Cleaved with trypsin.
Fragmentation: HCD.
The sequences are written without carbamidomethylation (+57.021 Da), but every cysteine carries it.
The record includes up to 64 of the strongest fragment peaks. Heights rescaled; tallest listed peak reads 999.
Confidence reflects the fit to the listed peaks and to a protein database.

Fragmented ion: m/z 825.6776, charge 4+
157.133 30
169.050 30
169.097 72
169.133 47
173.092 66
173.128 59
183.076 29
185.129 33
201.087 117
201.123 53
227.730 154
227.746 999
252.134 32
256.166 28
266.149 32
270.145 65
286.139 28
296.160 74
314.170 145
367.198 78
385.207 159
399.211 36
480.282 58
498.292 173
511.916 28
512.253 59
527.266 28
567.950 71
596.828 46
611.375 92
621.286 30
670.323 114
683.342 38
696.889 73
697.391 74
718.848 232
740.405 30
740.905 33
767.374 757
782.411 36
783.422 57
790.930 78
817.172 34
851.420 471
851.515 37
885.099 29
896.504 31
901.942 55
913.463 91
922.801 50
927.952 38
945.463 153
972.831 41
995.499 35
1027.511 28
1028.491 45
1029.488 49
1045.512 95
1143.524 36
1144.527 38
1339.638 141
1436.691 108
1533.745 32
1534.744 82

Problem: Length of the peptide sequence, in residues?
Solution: It contains 31 residues.

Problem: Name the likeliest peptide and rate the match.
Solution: EALAIIGDINTVTVSTPAPPPVDDSWLQHSR [0.99]

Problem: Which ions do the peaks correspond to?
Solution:
| m/z | ion |
|---|---|
| 767.374 | y13++ |
| 851.420 | y15++ |
| 718.848 | y12++ |
| 498.292 | b5+ |
| 385.207 | b4+ |
| 945.463 | y17++ |
| 314.170 | b3+ |
| 1339.638 | y11+ |
| 201.087 | b2+ |
| 670.323 | y11++ |
| 1436.691 | y12+ |
| 1045.512 | y19++ |
| 611.375 | b6+ |
| 913.463 | y7+ |
| 367.198 | b4-H2O+ |
| 296.160 | b3-H2O+ |
| 169.097 | PA internal |
| 567.950 | y15+++ |
| 173.092 | a2+ |
| 270.145 | TPA internal |
| 173.128 | TV-CO internal |
| 480.282 | b5-H2O+ |
| 783.422 | b8+ |
| 901.942 | y16++ |
| 201.123 | TV internal |
| 1029.488 | y8+ 13C |
| 1028.491 | y8+ |
| 1144.527 | y9+ 13C |
| 1143.524 | y9+ |
| 399.211 | y3+ |
| 185.129 | AL internal |
| 252.134 | TPA-H2O internal |
| 266.149 | PAP internal |
| 1533.745 | y13+ |
| 896.504 | b9+ |
| 157.133 | AL-CO internal |
| 621.286 | PPPVDD internal |
| 183.076 | b2-H2O+ |
| 286.139 | IGD internal |
| 527.266 | y4+ |
| 256.166 | ALA internal |
| 511.916 | y13+++ |

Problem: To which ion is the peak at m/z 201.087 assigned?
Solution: What appears at m/z 201.087 is b2+, namely the first 2 residues (EA), charge 1+.

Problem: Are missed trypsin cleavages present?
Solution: The peptide contains none.